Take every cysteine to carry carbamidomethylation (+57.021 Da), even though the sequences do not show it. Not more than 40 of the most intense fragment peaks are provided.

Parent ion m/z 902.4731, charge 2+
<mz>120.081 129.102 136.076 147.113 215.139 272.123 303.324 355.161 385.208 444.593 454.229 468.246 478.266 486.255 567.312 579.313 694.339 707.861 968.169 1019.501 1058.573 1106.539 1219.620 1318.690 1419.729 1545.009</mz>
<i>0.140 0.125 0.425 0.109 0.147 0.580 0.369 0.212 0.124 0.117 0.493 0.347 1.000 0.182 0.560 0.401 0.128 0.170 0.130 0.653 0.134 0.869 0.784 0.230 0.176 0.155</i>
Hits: {"N[+0.9840]GVLTVISPIDDTPAYK": "98%"}
Calculated mass: 1802.9302 Da
Mass error: +0.8 ppm
Cleavages seen: 10 of 16
Protein match: Tail-specific protease (NAMH_0652, B9L8V6)
Residues: 95-111
Order taken from the database: N1-V3, P9-D11, P14-Y16
What each peak is:
129.102  y1-H2O
136.076  imm(Y)
147.113  y1
215.139  int(LT)
272.123  b3
385.208  b4
468.246  b5-H2O
478.266  y4
486.255  b5
567.312  b6-H2O
579.313  y5
694.339  y6
1019.501  y9
1106.539  y10
1219.620  y11
1318.690  y12
1419.729  y13

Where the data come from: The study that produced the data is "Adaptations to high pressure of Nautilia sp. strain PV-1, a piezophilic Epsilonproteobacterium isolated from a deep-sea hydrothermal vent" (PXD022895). This sample is of Nautilia sp. PV-1 origin. The study examines how hydrostatic pressure affects protein expression in a piezophilic, thermophilic, chemolithoautotrophic deep-sea vent bacterium. Cells were grown in a high-pressure continuous culture at high pressure (20 MPa) and low pressure, and in low-pressure batch culture, and compared by label-free spectral-counting proteomics with two biological and two technical replicates. The protein sample was treated with trypsin for digestion. Instrument | Q Exactive HF.